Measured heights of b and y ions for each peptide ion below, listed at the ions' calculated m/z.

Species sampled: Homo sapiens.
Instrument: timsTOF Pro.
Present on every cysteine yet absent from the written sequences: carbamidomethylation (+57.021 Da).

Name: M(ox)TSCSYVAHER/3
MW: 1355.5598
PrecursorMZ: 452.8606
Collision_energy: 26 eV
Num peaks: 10
249.0904 55 b2
306.1666 73 y5++
387.6983 83 y6++
441.2205 100 y3
512.2576 96 y4
554.7457 69 y9++
605.2695 54 y10++
611.3260 21 y5
861.4213 86 y7
1021.4520 46 y8

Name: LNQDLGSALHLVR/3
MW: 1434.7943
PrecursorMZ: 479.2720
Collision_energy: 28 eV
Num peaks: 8
262.6688 53 y4++
354.7294 58 y6++
387.2714 100 y3
524.3303 91 y4
637.4144 18 y5
728.3574 40 b7
799.3945 47 b8
912.4785 37 b9

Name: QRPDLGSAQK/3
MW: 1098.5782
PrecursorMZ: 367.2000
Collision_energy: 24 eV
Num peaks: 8
285.1670 30 b2
413.2143 41 b8++
433.2405 31 y4
490.2620 65 y5
497.2467 100 b4
603.3461 34 y6
610.3307 13 b5
718.3730 59 y7

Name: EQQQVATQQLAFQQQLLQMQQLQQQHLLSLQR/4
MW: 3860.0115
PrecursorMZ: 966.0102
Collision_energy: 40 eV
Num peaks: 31
303.1775 91 y2
386.1670 47 b3
416.2616 61 y3
433.7640 94 y7++
503.2936 34 y4
514.2256 76 b4
561.8226 72 y9++
613.2940 87 b5
616.3777 57 y5
684.3311 50 b6
729.4617 26 y6
746.4232 100 y12++
785.3788 53 b7
810.4525 34 y13++
866.5207 22 y7
875.9727 51 y14++
913.4374 34 b8
940.0020 80 y15++
1041.4960 20 b9
1053.0861 60 y17++
1117.1154 32 y18++
1154.5801 30 b10
1181.1447 45 y19++
1245.1740 47 y20++
1250.6964 33 y10
1318.7081 43 y21++
1354.2267 59 y22++
1363.7805 7 y11
1372.6855 20 b12
1410.7687 30 y23++
1474.7980 35 y24++

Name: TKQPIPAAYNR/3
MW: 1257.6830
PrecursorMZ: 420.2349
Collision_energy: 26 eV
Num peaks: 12
228.1343 91 b4++
230.1499 90 b2
289.1619 79 y2
358.2085 58 b3
452.2252 41 y3
455.2613 96 b4
515.2775 22 y9++
523.2623 94 y4
568.3453 32 b5
579.3250 59 y10++
594.2994 37 y5
691.3522 100 y6